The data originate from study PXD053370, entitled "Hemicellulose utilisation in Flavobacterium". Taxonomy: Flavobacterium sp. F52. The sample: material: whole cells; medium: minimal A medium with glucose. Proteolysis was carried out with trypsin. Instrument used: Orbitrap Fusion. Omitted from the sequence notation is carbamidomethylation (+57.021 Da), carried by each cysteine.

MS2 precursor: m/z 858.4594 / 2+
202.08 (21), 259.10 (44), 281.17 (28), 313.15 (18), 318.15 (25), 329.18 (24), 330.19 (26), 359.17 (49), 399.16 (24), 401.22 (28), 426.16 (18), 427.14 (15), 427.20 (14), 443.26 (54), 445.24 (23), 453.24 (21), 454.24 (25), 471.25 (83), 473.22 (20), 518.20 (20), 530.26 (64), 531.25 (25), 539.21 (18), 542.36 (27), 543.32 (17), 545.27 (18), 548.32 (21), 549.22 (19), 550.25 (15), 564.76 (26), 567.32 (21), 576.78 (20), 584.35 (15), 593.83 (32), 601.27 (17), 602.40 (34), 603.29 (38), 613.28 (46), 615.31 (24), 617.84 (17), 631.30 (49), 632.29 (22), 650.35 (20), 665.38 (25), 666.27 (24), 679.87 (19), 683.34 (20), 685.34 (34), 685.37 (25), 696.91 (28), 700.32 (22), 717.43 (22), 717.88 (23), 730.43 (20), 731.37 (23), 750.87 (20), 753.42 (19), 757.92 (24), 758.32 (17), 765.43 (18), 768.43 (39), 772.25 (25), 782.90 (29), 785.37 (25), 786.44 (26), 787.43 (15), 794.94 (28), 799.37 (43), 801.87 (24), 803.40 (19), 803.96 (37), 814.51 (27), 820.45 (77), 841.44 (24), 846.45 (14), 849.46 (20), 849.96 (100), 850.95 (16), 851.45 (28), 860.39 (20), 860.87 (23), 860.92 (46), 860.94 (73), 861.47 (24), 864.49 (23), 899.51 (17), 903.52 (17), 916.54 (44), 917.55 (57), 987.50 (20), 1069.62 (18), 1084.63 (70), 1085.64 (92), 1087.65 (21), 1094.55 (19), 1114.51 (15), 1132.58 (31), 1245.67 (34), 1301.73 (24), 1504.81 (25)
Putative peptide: SNGVILDNWDLSVKR
ID confidence: 0.99
Modified residues: none
Chemical formula: C75H122N22O24
Monoisotopic mass: 1714.9002 Da
Backbone bonds with an ion: 8 of 14
Neutral mass: 1714.904 Da
Order taken from the database: S1-N2, D7-N8, L11-R15
Assignments: [(602.40, "y5"), (717.43, "y6 +D"), (903.52, "y7 +W"), (1132.58, "y9 +DN"), (1245.67, "y10 +L"), (679.87, "y11²⁺ +I"), (757.92, "y13²⁺ +GV"), (202.08, "b2 +SN"), (259.10, "b3 +G"), (471.25, "b5 +VI"), (584.35, "b6 +L"), (1114.51, "b10"), (453.24, "b5-H2O"), (567.32, "b6-NH3"), (443.26, "a5"), (849.46, "p-H2O²⁺"), (849.96, "p-NH3²⁺")]